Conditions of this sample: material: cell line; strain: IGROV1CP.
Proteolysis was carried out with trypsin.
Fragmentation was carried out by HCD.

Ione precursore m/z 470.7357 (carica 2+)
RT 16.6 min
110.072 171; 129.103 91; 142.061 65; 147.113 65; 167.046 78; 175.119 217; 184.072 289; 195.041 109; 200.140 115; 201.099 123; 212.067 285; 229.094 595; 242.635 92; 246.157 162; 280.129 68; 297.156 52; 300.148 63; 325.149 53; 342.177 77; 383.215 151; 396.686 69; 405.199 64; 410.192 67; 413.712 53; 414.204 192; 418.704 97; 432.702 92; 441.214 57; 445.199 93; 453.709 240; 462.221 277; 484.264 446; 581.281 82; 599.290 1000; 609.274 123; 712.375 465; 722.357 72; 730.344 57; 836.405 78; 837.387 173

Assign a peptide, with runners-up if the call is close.
1) NNIDTHAR (prob. 99%)

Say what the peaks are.
110.07 [immonium H]; 175.12 [y1]; 201.10 [a2]; 212.07 [b2-NH3]; 229.09 [b2]; 242.64 [y4++]; 246.16 [y2]; 300.15 [y5++]; 325.15 [b3-NH3]; 342.18 [b3]; 383.22 [y3]; 405.20 [y7-NH3++]; 413.71 [y7++]; 462.22 [p-NH3++]; 484.26 [y4]; 581.28 [y5-H2O]; 599.29 [y5]; 712.38 [y6]